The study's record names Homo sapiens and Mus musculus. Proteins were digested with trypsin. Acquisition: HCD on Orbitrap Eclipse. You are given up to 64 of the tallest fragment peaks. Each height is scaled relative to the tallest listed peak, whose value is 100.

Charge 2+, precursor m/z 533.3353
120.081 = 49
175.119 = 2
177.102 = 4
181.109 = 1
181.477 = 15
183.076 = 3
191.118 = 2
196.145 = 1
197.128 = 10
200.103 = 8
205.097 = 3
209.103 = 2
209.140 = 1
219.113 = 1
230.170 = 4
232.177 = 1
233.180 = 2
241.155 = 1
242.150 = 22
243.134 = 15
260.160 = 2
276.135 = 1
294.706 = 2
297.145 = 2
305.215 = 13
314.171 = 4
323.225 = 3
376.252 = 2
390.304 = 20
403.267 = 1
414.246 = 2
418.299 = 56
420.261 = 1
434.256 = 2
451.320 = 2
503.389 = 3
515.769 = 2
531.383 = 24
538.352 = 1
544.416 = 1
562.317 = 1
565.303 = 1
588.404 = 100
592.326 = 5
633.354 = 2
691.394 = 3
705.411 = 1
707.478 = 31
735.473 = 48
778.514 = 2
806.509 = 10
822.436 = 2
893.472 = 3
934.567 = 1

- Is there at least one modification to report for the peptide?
  Yes. To report: a TMTpro tag on the N-terminus.

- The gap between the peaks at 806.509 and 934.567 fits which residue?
  It works out to 128.058, which fits glutamine (Q) (residue mass 128.059).

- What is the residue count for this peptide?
  Its length is 7 residues.

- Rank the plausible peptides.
  (+304.21)-LIGFAQL (high)

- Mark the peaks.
  260.160: y2+, 418.299: b1+, 531.383: b2+, 588.404: b3+, 735.473: b4+, 806.509: b5+, 934.567: b6+, 242.150: y2-H2O+, 243.134: y2-NH3+, 314.171: y3-NH3+, 390.304: a1+, 503.389: a2+, 707.478: a4+, 778.514: a5+, 177.102: int GF-CO, 191.118: int FA-CO, 200.103: int AQ, 205.097: int GF, 219.113: int FA, 276.135: int GFA, 120.081: immonium F, 305.215: intact tag

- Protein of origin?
  Serine/threonine-protein kinase OSR1 (OXSR1, O95747, Homo sapiens), residues 518 to 524; number of other genes with the same peptide: 4.

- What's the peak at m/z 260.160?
  m/z 260.160 is labelled y2+, which refers to the last 2 residues (QL), charge 1+.

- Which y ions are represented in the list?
  y2.

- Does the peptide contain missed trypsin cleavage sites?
  No missed cleavages.